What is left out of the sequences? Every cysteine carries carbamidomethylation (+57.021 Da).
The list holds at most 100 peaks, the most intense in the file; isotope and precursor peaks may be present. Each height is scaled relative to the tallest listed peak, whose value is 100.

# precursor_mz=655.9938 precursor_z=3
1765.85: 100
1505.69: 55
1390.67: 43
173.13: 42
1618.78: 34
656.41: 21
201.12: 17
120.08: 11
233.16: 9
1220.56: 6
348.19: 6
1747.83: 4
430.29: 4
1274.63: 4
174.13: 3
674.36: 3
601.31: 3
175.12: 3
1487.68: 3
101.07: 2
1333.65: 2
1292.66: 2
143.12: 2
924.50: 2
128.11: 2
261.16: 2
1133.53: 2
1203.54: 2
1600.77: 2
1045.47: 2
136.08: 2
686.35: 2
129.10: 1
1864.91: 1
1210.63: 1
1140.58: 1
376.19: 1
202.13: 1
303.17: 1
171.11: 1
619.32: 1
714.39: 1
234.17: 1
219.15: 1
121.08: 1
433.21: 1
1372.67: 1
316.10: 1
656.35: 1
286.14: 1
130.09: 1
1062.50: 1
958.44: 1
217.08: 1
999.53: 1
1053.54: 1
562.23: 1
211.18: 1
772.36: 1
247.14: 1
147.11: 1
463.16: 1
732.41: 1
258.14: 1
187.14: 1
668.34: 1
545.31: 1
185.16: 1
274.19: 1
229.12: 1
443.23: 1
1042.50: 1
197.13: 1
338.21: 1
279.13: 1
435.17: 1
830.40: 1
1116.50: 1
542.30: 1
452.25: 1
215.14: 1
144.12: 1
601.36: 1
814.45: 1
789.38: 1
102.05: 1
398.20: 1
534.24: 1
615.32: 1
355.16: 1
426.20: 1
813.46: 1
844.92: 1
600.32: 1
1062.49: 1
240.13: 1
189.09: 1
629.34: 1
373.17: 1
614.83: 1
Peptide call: TVFIDGLSASWDEDRVR - 99%
Molecular formula: C86H132N24O29
Theoretical neutral mass: 1964.9592 Da
Mass error: +0.2 ppm
Share of listed intensity explained: 85%
Bond coverage: 15 of 16
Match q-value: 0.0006
Ion assignments:
- 102.05: imm E
- 120.08: imm F
- 121.08: imm F M+1
- 143.12: internal-GL-CO
- 144.12: internal-GL-CO M+1
- 171.11: internal-GL
- 173.13: a2
- 174.13: a2 M+1
- 175.12: y1
- 201.12: b2
- 202.13: b2 M+1
- 219.15: internal-VF-CO
- 229.12: internal-ID
- 233.16: internal-FI-CO
- 234.17: internal-FI-CO M+1
- 240.13: internal-GLS-H2O
- 247.14: internal-VF
- 258.14: internal-GLS
- 261.16: internal-FI
- 274.19: y2
- 286.14: internal-IDG
- 348.19: b3
- 373.17: internal-DGLS
- 376.19: internal-FID
- 430.29: y3
- 433.21: internal-FIDG
- 545.31: y4
- 674.36: y5
- 772.36: y6-NH3
- 789.38: y6
- 958.44: y7-NH3
- 1045.47: y8-NH3
- 1062.50: y8
- 1116.50: y9-NH3
- 1133.53: y9
- 1203.54: y10-NH3
- 1220.56: y10
- 1333.65: y11
- 1390.67: y12
- 1487.68: y13-H2O
- 1505.69: y13
- 1600.77: y14-H2O
- 1618.78: y14
- 1747.83: y15-H2O
- 1765.85: y15
- 1864.91: y16

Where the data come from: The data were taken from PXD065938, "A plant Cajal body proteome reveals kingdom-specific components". The sample was sourced from Nicotiana benthamiana. Sample conditions: material: leaf nuclear fractions and isolated Cajal bodies; extract: fluorescence-activated sorted nuclei and particles, crosslink reversed; method: label-free, Orbitrap Exploris 480, top20 HCD; pooled peak list. Proteins were proteolysed with trypsin. The peak lists were processed by MaxQuant, which moves fragments of known charge to their 1+ m/z.